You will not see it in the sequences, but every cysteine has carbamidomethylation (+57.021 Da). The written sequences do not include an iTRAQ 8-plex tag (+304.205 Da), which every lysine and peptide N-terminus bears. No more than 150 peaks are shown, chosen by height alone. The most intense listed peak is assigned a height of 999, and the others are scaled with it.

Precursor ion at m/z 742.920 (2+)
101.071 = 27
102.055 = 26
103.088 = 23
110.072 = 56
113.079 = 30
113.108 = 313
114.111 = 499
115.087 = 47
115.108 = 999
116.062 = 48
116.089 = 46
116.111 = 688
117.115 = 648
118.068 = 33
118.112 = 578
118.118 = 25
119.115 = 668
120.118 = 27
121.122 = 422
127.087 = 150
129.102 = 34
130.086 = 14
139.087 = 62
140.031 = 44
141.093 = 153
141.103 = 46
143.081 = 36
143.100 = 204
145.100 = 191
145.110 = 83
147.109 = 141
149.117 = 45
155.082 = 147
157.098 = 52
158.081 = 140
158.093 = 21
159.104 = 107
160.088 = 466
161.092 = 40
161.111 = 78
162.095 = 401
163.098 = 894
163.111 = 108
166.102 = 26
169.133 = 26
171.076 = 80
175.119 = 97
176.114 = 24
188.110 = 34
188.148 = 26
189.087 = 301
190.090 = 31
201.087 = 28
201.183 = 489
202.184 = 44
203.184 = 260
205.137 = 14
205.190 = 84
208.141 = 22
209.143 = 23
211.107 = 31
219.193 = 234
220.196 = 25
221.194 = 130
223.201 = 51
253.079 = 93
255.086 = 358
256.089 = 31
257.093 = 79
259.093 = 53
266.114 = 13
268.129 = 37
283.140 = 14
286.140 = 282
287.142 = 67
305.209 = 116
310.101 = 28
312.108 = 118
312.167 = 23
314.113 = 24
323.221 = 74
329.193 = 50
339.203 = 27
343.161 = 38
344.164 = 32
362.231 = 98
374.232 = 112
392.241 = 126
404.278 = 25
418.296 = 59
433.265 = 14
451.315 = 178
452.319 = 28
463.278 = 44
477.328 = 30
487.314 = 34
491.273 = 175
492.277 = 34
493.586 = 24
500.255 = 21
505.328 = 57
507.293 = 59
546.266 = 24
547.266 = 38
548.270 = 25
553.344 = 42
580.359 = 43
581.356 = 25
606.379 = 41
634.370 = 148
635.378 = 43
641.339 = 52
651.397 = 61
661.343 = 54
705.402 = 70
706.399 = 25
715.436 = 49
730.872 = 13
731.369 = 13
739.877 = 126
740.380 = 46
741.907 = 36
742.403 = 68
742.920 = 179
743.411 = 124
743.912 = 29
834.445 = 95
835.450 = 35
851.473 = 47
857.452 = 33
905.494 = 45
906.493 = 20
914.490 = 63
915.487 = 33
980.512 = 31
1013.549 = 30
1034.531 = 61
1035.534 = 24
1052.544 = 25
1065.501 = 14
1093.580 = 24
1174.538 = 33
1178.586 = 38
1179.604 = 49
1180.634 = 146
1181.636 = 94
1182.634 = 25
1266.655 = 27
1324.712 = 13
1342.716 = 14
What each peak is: 451.315 = y1, 580.359 = y2, 651.397 = y3, 851.473 = y5, 980.512 = y6, 1093.580 = y7, 392.241 = b1, 505.328 = b2, 634.370 = b3, 705.402 = b4, 834.445 = b5, 905.494 = b6, 1034.531 = b7, 487.314 = b2-18, 477.328 = a2, 606.379 = a3, 742.920 = parent^2, 102.055 = imm E, 305.209 = intact tag, 113.108 = reporter ion, 114.111 = reporter ion, 115.108 = reporter ion, 116.111 = reporter ion, 117.115 = reporter ion, 118.112 = reporter ion, 118.118 = reporter ion, 119.115 = reporter ion, 120.118 = reporter ion, 121.122 = reporter ion, 452.319 = y1+i, 635.378 = b3+i, 706.399 = b4+i, 835.450 = b5+i, 906.493 = b6+i, 1035.534 = b7+i
Possible identities: {"SLEAQ[Deamidated]AEK": "high, 90%"}
Mods: deamidation on Q5; Chemical formula: C50[13C]14H109N15[15N]2O22; Calculated monoisotopic mass: 1483.8343 Da; Share of listed intensity explained: 40%; Bond coverage: 7 of 7; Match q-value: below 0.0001; Order taken from the database: none

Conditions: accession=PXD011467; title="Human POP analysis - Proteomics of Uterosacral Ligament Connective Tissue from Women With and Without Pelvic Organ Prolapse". Sample species: Homo sapiens. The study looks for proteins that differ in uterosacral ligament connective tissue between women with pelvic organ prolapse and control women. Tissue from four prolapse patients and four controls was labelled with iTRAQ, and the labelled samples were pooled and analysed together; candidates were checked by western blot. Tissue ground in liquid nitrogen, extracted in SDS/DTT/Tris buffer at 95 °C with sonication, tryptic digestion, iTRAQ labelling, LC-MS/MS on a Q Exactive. The sample: material: uterosacral ligament connective tissue. The digesting enzyme was trypsin. The spectra were recorded on Q Exactive.